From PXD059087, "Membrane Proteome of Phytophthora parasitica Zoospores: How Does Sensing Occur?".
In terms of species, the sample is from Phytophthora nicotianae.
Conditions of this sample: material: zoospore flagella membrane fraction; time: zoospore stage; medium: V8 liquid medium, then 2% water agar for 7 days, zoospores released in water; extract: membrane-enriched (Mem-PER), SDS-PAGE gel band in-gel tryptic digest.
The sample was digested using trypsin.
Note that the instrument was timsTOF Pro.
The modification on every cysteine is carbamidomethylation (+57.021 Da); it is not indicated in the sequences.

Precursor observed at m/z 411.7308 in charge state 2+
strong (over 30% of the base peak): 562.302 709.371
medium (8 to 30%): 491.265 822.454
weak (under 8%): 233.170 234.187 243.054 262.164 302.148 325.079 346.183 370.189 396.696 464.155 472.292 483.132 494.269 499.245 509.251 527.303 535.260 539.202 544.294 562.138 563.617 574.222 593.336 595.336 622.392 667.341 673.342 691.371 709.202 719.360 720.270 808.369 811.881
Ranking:
#1 LFATGWK 0.75
Observed mass: 821.447 Da
Peak annotations: 562.302 [y5+], 709.371 [y6+], 822.454 [prec+], 491.265 [y4+], 544.294 [y5-H2O+], 346.183 [y6-H2O++]